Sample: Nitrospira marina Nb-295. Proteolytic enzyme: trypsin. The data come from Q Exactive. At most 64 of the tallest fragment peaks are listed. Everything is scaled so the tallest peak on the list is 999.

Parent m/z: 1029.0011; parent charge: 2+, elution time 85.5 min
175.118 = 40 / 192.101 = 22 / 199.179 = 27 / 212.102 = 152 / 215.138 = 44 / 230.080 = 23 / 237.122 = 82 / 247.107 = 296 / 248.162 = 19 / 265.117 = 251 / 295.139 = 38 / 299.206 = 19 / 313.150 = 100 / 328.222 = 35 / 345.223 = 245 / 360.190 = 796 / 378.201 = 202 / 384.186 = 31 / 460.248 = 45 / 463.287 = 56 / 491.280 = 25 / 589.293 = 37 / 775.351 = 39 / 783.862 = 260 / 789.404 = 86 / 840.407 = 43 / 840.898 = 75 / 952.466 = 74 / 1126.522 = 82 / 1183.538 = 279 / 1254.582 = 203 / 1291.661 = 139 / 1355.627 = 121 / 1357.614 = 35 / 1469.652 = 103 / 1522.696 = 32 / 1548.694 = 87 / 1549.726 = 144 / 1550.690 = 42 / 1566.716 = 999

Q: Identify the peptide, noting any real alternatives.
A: YTILPNTAGC[Propionamide]YTVEDAVR
Posterior probability: 90%

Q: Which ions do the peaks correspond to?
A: 175.118 (y1), 212.102 (internal PN), 215.138 (internal TI), 237.122 (a2), 247.107 (b2-H2O), 265.117 (b2), 295.139 (internal PNT-H2O), 313.150 (internal PNT), 328.222 (internal TIL), 345.223 (y3), 360.190 (b3-H2O), 378.201 (b3), 384.186 (internal PNTA), 460.248 (y4), 463.287 (a4), 491.280 (b4), 589.293 (y5), 775.351 (y14-NH3++), 783.862 (y14++), 789.404 (y7), 840.407 (y15++), 952.466 (y8), 1126.522 (y9), 1183.538 (y10), 1254.582 (y11), 1355.627 (y12), 1469.652 (y13), 1548.694 (y14-H2O), 1566.716 (y14)